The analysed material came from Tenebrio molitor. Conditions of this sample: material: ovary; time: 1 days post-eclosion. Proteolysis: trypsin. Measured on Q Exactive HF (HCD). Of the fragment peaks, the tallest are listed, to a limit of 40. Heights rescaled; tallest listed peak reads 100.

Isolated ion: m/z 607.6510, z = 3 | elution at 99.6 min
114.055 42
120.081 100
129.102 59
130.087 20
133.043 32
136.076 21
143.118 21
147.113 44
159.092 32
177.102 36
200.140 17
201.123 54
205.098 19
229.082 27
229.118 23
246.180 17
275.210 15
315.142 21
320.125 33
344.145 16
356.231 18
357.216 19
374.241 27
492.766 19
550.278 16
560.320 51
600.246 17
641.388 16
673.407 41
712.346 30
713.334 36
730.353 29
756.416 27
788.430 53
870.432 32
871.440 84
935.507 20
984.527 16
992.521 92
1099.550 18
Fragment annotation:
m/z 120.081: b2-H2O(2+)
m/z 129.102: y1-H2O
m/z 130.087: y1-NH3
m/z 133.043: immonium C(cam)
m/z 147.113: y1
m/z 159.092: immonium W
m/z 177.102: int. GF-CO
m/z 201.123: int. DL-CO
m/z 205.098: int. GF
m/z 229.118: int. DL
m/z 246.180: y2
m/z 320.125: int. GFD
m/z 356.231: y3-H2O
m/z 357.216: y3-NH3
m/z 374.241: y3
m/z 560.320: y4
m/z 673.407: y5
m/z 712.346: b6-H2O
m/z 713.334: b6-NH3
m/z 730.353: b6
m/z 788.430: y6
m/z 935.507: y7
m/z 992.521: y8
Match: QKEIC[+57.0215]AVGFDLWQVK
Confidence: very high
Formula: C83H129N21O23S
Precursor mass error: +1.1 ppm
From protein: Vesicle-fusing ATPase (GEV33_010984, A0A8J6HBT9)
Location: 308-322
Organism: Tenebrio molitor
Observed mass: 1819.931 Da